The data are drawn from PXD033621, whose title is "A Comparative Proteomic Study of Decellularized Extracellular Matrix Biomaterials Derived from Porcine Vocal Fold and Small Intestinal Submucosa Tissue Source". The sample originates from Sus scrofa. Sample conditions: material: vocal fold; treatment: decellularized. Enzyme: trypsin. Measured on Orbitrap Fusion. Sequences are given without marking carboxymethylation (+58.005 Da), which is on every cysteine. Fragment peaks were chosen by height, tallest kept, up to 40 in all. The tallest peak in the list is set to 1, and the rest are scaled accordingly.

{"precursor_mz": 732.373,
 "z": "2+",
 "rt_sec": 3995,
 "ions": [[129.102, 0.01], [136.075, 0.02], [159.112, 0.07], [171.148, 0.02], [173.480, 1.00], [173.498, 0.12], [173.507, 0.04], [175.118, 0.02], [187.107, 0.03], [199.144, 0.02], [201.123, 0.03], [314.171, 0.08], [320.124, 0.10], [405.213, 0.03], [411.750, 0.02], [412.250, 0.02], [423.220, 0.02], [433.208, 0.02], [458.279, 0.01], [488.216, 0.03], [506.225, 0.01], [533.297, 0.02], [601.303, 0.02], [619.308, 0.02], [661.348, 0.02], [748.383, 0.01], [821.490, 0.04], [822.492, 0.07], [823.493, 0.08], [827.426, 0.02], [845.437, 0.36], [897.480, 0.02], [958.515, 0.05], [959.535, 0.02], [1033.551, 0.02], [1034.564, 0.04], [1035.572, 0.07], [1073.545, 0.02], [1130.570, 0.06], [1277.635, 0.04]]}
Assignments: 129.102: y1-H2O+; 159.112: a2+; 187.107: b2+; 320.124: int. FGD; 423.220: y9++; 433.208: int. FGDL; 488.216: b5-H2O+; 506.225: b5+; 533.297: y5+; 601.303: b6-H2O+; 619.308: b6+; 661.348: y7+; 748.383: y8+; 827.426: y9-H2O+; 845.437: y9+; 958.515: y10+; 1073.545: y11+; 1130.570: y12+; 1277.635: y13+
Matches:
1. SVFGDLPSGAGTVEK - 0.99
Modifications: none | Chemical formula: C64H102N16O23 | Intensity explained: 34% | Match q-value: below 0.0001 | Precursor neutral mass: 1462.731 Da